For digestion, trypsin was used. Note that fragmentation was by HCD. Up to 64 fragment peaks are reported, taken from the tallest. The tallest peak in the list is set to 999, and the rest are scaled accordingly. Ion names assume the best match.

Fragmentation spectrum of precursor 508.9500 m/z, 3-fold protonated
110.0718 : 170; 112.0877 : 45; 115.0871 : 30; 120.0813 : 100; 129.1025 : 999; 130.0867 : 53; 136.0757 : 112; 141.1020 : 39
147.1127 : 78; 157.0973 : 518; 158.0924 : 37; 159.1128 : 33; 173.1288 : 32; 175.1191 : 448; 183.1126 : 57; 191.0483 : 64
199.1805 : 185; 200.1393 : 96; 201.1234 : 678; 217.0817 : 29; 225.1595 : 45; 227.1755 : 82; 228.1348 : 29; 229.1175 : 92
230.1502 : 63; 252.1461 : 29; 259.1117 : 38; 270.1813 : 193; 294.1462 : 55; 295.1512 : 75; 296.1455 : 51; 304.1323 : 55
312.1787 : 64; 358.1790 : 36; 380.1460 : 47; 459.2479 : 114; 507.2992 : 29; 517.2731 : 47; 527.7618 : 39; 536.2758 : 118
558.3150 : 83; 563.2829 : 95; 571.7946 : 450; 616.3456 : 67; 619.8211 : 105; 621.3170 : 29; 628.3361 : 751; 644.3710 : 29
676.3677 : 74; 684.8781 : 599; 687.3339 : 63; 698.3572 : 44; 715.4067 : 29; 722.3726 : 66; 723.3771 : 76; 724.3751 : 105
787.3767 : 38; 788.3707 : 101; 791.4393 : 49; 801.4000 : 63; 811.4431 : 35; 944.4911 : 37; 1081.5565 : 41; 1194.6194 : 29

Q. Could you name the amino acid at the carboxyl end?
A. Arginine, symbol R.

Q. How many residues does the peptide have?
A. 12 residues.

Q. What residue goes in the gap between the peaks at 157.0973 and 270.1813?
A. The peaks are 113.0840 apart, matching leucine or isoleucine (L/I) with residue mass 113.0841.

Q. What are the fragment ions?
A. 129.1025 [a1]; 628.3361 [y10^2]; 201.1234 [internal EV-CO]; 684.8781 [y11^2]; 157.0973 [b1]; 571.7946 [y9^2]; 175.1191 [y1]; 270.1813 [b2]; 199.1805 [internal LL-CO]; 110.0718 [imm(H)]; 536.2758 [y8^2]; 459.2479 [y3]; 619.8211 [y10-NH3^2]; 120.0813 [imm(F)]; 563.2829 [y9-NH3^2]; 229.1175 [internal EV]; 558.3150 [y4]; 227.1755 [internal LL]; 295.1512 [y2-NH3]; 676.3677 [y11-NH3^2]; 312.1787 [y2]; 801.4000 [y6]; 112.0877 [imm(R-NH3)]; 527.7618 [y8-NH3^2]; 158.0924 [y1-NH3]

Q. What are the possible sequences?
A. [Carbamyl]-ILLANRNEVFHR
Chance of being right: 0.99
Not ruled out: none close

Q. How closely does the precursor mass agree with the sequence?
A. The m/z should be 508.9513 in theory, so the error is -2.6 ppm.

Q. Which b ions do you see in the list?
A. b1 and b2.